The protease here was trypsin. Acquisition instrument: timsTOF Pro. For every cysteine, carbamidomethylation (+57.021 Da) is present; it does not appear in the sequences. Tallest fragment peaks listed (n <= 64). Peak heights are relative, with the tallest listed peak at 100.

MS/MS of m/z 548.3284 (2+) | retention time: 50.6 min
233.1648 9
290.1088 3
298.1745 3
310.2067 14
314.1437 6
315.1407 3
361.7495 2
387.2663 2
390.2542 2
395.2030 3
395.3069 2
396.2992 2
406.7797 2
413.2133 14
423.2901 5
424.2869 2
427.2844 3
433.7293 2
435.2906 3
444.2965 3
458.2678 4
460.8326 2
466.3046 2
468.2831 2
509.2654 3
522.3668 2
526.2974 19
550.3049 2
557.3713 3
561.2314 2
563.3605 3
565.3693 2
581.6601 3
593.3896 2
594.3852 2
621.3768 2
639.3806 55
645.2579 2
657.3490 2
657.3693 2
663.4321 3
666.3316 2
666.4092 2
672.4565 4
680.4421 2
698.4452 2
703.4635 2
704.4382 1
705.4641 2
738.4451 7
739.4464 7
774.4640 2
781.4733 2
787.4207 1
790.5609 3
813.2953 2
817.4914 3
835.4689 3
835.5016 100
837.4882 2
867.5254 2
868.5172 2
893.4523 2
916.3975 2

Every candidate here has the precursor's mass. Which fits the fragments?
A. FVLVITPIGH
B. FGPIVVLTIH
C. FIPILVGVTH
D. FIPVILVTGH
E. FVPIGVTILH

D, FIPVILVTGH.

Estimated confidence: high, 99%
Annotated peaks: 835.5016 (y8), 639.3806 (y6), 526.2974 (y5), 413.2133 (y4), 233.1648 (a2), 738.4451 (y7), 314.1437 (y3), 395.2030 (y4-H2O), 817.4914 (y8-H2O), 522.3668 (int. PVILV)